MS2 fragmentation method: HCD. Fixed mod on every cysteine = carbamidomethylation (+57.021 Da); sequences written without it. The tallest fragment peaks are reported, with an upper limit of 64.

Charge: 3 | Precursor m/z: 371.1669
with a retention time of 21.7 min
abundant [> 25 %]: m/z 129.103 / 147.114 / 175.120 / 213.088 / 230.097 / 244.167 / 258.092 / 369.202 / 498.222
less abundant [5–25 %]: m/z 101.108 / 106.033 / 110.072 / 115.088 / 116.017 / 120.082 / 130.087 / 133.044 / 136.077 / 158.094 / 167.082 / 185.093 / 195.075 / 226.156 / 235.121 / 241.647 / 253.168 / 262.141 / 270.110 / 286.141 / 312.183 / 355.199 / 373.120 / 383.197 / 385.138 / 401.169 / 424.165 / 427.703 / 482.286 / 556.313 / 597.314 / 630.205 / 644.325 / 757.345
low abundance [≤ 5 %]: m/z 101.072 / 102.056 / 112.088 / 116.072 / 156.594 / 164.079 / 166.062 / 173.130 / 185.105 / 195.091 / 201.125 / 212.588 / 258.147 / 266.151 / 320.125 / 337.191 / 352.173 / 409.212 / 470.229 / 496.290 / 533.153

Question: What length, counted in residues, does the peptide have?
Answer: Residue count: 9.

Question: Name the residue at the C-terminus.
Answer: The residue is arginine (R).

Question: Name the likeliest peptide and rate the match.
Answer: PCPCDIGHR
Reliability: firm, 99%
Could also be: nothing close

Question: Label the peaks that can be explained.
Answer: immonium H at 110.072 | immonium R-NH3 at 112.088 | immonium C(cam) at 133.044 | y2++ at 156.594 | y1-NH3+ at 158.094 | y1+ at 175.120 | y3++ at 185.105 | a2+ at 230.097 | y4++ at 241.647 | b2+ at 258.092 | internal DIG at 286.141 | y2+ at 312.183 | y3-NH3+ at 352.173 | y3+ at 369.202 | internal PCD at 373.120 | y7++ at 427.703 | y4+ at 482.286 | internal CPCD at 533.153 | y5+ at 597.314 | b5+ at 630.205 | y6+ at 757.345

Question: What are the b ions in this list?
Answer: b2 and b5.

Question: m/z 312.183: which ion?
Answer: Peak at m/z 312.183, assigned y2+: the last 2 residues (HR), charge 1+.

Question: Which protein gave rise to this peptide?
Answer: Carboxymethylenebutenolidase homolog (CMBL, Q96DG6), residues 7 to 15.